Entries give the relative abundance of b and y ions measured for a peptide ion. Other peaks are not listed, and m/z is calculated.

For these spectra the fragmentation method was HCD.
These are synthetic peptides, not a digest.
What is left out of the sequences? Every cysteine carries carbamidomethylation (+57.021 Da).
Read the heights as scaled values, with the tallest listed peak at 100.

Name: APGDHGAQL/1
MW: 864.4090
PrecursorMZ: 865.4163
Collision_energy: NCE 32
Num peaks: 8
478.204 76 b5
525.278 91 y5
535.226 75 b6
606.263 100 b7
640.305 15 y6
697.326 39 y7
734.322 77 b8
794.379 66 y8

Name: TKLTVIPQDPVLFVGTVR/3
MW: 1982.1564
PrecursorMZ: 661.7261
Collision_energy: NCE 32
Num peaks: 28
175.119 10 y1
230.150 11 b2
274.187 1 y2
339.700 2 y6++
343.234 7 b3
375.235 6 y3
432.257 57 y4
444.282 2 b4
494.303 21 y9++
498.790 2 b9++
531.325 49 y5
543.350 25 b5
547.316 6 b10++
656.434 65 b6
664.372 25 y12++
678.393 100 y6
720.914 4 y13++
753.487 3 b7
791.477 99 y7
881.545 2 b8
890.546 17 y8
987.599 57 y9
996.572 24 b9
1093.625 2 b10
1102.625 21 y10
1192.694 10 b11
1230.684 2 y11
1327.737 2 y12

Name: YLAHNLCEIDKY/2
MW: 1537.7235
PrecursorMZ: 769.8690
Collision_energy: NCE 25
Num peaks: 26
182.081 4 y1
277.155 31 b2
310.176 47 y2
348.192 8 b3
425.203 38 y3
485.251 26 b4
501.229 8 b8++
538.287 13 y4
596.277 62 y9++
599.294 18 b5
615.285 5 b10++
631.795 100 y10++
667.330 10 y5
679.332 24 b11++
688.337 53 y11++
712.378 28 b6
827.360 17 y6
872.408 16 b7
940.444 15 y7
1001.451 54 b8
1054.487 49 y8
1114.535 78 b9
1191.546 25 y9
1229.562 93 b10
1262.583 32 y10
1357.657 6 b11

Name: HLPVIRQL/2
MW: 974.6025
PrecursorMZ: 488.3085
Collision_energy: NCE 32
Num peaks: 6
251.150 40 b2
363.237 2 y6++
529.346 2 y4
628.414 2 y5
725.467 100 y6
838.551 6 y7

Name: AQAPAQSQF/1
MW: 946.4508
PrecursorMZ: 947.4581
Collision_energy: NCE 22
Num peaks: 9
271.140 2 b3
368.193 4 b4
439.230 2 b5
509.235 6 y4
567.289 23 b6
654.321 15 b7
677.325 100 y6
748.362 41 y7
782.379 21 b8

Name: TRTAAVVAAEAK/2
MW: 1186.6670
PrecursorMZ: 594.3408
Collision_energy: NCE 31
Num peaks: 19
147.113 33 y1
218.150 92 y2
258.156 7 b2
347.193 15 y3
350.211 17 b7++
385.730 39 b8++
418.230 10 y4
421.248 26 b9++
485.769 15 b10++
489.267 19 y5
521.288 8 b11++
588.335 9 y6
600.346 26 b6
699.415 29 b7
770.452 39 b8
841.489 35 b9
930.525 11 y10
970.532 100 b10
1041.569 37 b11

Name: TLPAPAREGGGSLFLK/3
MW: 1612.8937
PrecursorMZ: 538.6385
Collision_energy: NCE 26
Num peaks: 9
147.113 3 y1
215.139 13 b2
260.197 2 y2
407.265 1 y3
616.343 49 y12++
651.862 9 y13++
700.388 100 y14++
778.446 2 y8
907.488 3 y9

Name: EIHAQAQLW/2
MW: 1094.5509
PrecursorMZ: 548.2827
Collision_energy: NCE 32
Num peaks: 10
205.097 100 y1
318.181 27 y2
325.666 4 b6++
380.193 19 b3
389.696 4 b7++
451.230 20 b4
579.289 25 b5
650.326 40 b6
778.384 67 b7
891.468 31 b8

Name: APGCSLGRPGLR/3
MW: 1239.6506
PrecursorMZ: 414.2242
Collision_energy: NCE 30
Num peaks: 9
169.097 3 b2
175.119 5 y1
328.204 2 y6++
384.746 2 y7++
428.262 11 y8++
442.277 6 y4
508.277 17 y9++
536.788 100 y10++
585.314 23 y11++

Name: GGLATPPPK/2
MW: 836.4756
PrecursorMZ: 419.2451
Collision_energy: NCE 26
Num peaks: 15
115.050 3 b2
147.113 3 y1
219.639 3 y4++
228.134 35 b3
244.166 13 y2
270.163 2 y5++
299.171 10 b4
341.218 33 y3
362.224 3 y7++
400.219 6 b5
438.271 100 y4
539.319 52 y5
594.325 2 b7
610.356 63 y6
723.440 5 y7

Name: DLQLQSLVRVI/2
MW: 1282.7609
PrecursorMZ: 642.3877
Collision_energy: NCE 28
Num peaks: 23
132.102 3 y1
229.118 42 b2
231.170 13 y2
357.177 100 b3
387.271 57 y3
407.761 2 y7++
464.303 1 y8++
470.261 29 b4
486.340 37 y4
527.306 35 b9++
528.332 12 y9++
576.840 2 b10++
598.320 7 b5
599.424 21 y5
685.352 6 b6
686.456 74 y6
798.436 3 b7
814.515 76 y7
897.504 3 b8
927.599 62 y8
1053.605 11 b9
1055.657 12 y9
1152.674 3 b10

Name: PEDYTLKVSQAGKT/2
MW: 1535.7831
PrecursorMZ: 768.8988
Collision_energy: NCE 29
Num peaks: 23
120.066 7 y1
227.103 50 b2
248.160 21 y2
305.182 21 y3
342.130 100 b3
376.219 21 y4
505.193 29 b4
591.310 36 y6
606.241 21 b5
655.851 21 y12++
690.378 29 y7
709.370 57 b13++
719.325 29 b6
720.372 14 y13++
818.473 21 y8
847.420 14 b7
931.557 21 y9
946.488 14 b8
1032.605 29 y10
1161.579 7 b10
1195.668 14 y11
1232.616 21 b11
1310.695 21 y12

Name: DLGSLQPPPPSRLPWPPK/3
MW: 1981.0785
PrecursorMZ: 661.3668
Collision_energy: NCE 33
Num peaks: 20
147.113 11 y1
171.113 8 y3++
229.118 30 b2
244.166 10 y2
286.140 14 b3
341.218 52 y3
373.172 17 b4
486.256 5 b5
539.314 6 y9++
587.840 63 y10++
614.314 4 b6
624.350 2 y5
636.367 64 y11++
684.893 100 y12++
748.922 1 y13++
877.491 7 y16++
1077.620 14 y9
1174.673 30 y10
1271.726 20 y11
1368.779 13 y12

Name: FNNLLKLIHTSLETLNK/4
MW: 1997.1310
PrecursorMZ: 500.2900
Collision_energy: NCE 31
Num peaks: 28
147.113 66 y1
238.147 11 y4++
261.156 92 y2
262.119 49 b2
374.240 43 y3
376.162 43 b3
475.287 98 y4
489.246 37 b4
521.780 38 y9++
541.666 12 y14+++
547.329 11 b9++
579.680 43 y15+++
597.853 11 b10++
604.330 65 y5
617.695 100 y16+++
634.864 37 y11++
641.369 23 b11++
698.912 46 y12++
717.414 62 y6
730.425 14 b6
755.454 71 y13++
762.433 11 b13++
804.446 92 y7
811.996 29 y14++
843.509 9 b7
905.494 46 y8
956.593 9 b8
1042.553 12 y9